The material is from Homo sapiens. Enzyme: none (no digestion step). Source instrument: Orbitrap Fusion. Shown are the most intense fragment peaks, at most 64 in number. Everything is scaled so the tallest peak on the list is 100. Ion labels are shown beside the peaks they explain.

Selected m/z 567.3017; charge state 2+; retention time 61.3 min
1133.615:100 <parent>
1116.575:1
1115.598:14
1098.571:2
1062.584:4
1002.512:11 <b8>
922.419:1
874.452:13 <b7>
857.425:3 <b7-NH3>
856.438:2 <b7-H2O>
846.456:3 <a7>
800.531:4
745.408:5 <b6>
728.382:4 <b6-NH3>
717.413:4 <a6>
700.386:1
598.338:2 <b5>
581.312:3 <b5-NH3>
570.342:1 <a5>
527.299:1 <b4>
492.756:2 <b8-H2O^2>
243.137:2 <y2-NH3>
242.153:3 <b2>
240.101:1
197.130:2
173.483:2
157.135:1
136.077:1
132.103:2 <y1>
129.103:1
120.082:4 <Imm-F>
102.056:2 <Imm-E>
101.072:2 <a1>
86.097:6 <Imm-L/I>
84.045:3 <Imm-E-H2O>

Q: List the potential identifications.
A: QLREAFEQL
Confidence in the match: near certain

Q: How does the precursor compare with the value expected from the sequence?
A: Error in ppm: +1.0 (calculated m/z 567.3011).

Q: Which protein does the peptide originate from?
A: Outer kinetochore KNL1 complex subunit ZWINT (ZWINT, O95229), residues 130 to 138.